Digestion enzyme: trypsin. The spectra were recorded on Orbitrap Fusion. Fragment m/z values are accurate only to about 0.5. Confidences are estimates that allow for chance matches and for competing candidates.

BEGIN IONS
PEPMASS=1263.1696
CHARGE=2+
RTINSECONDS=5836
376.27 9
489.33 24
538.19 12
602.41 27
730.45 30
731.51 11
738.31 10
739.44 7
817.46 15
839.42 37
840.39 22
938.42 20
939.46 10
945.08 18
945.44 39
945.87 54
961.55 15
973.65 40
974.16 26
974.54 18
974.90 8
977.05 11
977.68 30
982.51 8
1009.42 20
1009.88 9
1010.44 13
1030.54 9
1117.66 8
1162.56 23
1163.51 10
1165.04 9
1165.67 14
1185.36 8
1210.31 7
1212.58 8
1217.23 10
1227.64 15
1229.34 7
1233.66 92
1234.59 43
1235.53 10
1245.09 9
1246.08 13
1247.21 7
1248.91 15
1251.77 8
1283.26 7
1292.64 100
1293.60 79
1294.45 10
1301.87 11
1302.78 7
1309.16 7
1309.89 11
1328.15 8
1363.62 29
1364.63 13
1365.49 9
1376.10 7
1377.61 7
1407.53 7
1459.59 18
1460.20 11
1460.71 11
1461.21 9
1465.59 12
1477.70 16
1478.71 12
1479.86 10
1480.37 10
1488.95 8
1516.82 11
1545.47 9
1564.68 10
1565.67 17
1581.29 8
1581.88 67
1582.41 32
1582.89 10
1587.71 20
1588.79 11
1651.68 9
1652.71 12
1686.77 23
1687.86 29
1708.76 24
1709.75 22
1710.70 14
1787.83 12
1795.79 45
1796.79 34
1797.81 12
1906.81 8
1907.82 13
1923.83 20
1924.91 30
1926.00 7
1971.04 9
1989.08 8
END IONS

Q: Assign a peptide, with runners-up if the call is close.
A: (tmtpro)-AILQSGSSNAPWAVTSLYEAR, probability 99%

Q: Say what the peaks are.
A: y11 at 1292.64; b10 at 1233.66; y11 13C at 1293.60; y17 at 1795.79; b10 13C at 1234.59; y7 at 839.42; y17 13C at 1796.79; b4 at 730.45; y18 13C at 1924.91; b14 13C at 1687.86; y12 at 1363.62; b3 at 602.41; y16 at 1708.76; b2 at 489.33; b14 at 1686.77; b9 at 1162.56; y7 13C at 840.39; y16 13C at 1709.75; b13 at 1587.71; y18 at 1923.83; y8 at 938.42; y9 at 1009.42; y13 at 1477.70; b7 at 961.55; b5 at 817.46; y12 13C at 1364.63; b15 at 1787.83; y4 at 538.19; y13 13C at 1478.71; b4 13C at 731.51; b12 at 1516.82; b13 13C at 1588.79; y6 at 738.31; y8 13C at 939.46; y14 at 1564.68; b9 13C at 1163.51; y15 at 1651.68; b17-NH3 at 1971.04; b8-H2O at 1030.54; b1 at 376.27

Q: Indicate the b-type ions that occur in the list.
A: b1, b2, b3, b4, b5, b7, b9, b10, b12, b13, b14 and b15.